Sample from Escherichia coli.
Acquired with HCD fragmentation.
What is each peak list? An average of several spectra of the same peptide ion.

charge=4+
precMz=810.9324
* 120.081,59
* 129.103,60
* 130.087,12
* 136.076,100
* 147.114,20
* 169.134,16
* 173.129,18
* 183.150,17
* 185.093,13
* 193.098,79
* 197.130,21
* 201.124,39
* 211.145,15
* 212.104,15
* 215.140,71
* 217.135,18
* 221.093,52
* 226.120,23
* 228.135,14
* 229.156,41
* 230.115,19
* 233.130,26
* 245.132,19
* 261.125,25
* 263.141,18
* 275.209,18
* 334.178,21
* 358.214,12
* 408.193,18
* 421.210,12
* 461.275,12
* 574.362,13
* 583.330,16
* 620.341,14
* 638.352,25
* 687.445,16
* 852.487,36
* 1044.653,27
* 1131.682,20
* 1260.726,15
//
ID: GYLSPYFIN[Deamidated]KPETGAVELESPFILLADKK - 0.90
Modified residues: deamidation on N9 | Elemental formula: C153H234N32O45 | Calculated monoisotopic mass: 3239.7006 Da | Share of listed intensity explained: 71% | Bonds covered: 11 of 28 | Source protein: Chaperonin GroEL (groEL, P0A6F5) | Residues the ladder does not order: G1-Y2, P5-L18, P21-I23, A26-D27
Explained peaks: 120.081 = Imm-F, 129.103 = y1-H2O, 130.087 = y1-NH3, 136.076 = Imm-Y, 147.114 = y1, 173.129 = int LS-CO, 185.093 = int SP, 193.098 = a2, 201.124 = int LS, 212.104 = int TGA-H2O, 217.135 = int PF-CO, 221.093 = b2, 228.135 = int GAV, 230.115 = int TGA, 233.130 = int PY-CO, 245.132 = int PF, 261.125 = int PY, 275.209 = y2, 334.178 = b3, 358.214 = int PFI, 408.193 = int PYF, 421.210 = b4, 461.275 = y4, 574.362 = y5, 687.445 = y6, 1044.653 = y9, 1131.682 = y10, 1260.726 = y11